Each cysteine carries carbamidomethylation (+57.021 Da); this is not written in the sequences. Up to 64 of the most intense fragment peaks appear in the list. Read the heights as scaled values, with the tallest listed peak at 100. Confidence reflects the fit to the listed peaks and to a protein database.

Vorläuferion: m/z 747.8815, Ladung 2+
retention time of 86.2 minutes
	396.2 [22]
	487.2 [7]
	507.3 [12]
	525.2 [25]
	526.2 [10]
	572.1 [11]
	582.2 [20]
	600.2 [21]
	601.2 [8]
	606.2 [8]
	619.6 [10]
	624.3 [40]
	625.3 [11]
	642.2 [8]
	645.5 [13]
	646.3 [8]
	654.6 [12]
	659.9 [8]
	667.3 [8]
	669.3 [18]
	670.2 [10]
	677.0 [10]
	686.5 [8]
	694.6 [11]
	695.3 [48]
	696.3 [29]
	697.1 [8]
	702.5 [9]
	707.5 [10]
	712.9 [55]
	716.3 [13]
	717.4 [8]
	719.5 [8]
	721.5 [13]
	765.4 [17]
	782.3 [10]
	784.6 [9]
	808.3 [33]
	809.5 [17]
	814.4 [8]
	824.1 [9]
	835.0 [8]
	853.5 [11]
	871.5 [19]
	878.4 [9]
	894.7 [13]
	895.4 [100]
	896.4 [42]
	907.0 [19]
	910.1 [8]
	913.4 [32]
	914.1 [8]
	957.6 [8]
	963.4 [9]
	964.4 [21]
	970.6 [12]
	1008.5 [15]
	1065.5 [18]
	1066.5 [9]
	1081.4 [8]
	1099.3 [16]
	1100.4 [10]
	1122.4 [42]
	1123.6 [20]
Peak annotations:
  396.2 y4
  525.2 y5
  624.3 y6
  695.3 y7
  808.3 y8
  895.4 y9
  1008.5 y10
  1065.5 y11
  1122.4 y12
  487.2 b6
  600.2 b7
  871.5 b10
  1099.3 b12
  507.3 y5-H2O
  606.2 y6-H2O
  878.4 y9-NH3
  582.2 b7-H2O
  782.3 b9-H2O
  1081.4 b12-H2O
  572.1 a7
  526.2 y5 iso1
  601.2 b7 iso1
  625.3 y6 iso1
  896.4 y9 iso1
  1066.5 y11 iso1
  1100.4 b12 iso1
  1123.6 y12 iso1
Sequence: DAGEGGLSLAVEGPSK(+8.01), 99%
PTMs: a heavy SILAC label on K16 | Formula: C56[13C]6H103N15[15N]2O25 | Bonds covered: 9 of 15 | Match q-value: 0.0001 | Protein: Filamin-C (FLNC, Q14315) | Protein's organism: Homo sapiens | Neutral mass: 1493.748 Da | Residues the ladder does not order: D1-E4, G13-K16

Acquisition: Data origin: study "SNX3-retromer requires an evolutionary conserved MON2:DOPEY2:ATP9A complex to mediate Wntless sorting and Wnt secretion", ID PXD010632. Organism of origin: Homo sapiens. Proteolysis: trypsin. These are CID spectra acquired on LTQ Orbitrap Velos. Fragment masses are of low resolution, good to about 0.5 m/z.